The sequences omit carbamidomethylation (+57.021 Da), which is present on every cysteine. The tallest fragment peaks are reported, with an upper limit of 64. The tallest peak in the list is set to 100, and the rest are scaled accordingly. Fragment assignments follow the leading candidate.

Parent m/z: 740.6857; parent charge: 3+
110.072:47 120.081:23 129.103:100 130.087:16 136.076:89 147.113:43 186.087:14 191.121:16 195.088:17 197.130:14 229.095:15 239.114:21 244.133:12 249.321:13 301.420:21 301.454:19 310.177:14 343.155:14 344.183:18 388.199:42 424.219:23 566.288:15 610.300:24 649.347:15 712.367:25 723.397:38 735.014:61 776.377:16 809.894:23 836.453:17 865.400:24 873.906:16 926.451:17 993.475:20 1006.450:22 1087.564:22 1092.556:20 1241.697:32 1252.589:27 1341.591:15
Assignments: {"147.113": "y1", "310.177": "y2", "424.219": "y3", "610.300": "y4", "723.397": "y5", "836.453": "y6", "1087.564": "y8", "873.906": "y14^2+", "244.133": "b2", "129.103": "y1-H2O", "130.087": "y1-NH3", "865.400": "y14-NH3^2+", "735.014": "parent-NH3^3+", "344.183": "int(TEI)", "110.072": "imm. H", "136.076": "imm. Y"}
Assignment: KDETEIAADCNHLLWNYK
P(correct): 99%
Modifications: only the fixed ones
Molecular formula: C97H146N26O32S
Precursor error: +1.6 ppm
Intensity explained: 54%
Bond coverage: 9 of 17
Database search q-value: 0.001
Organism: Danio rerio
Precursor neutral mass: 2219.035 Da

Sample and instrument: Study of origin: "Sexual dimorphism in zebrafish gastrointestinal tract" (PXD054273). The analysed material came from Danio rerio. Conditions of this sample: material: gastrointestinal tract. Protein digestion was performed with trypsin. Mass spectrometer: Q Exactive HF. Fragmentation method: HCD.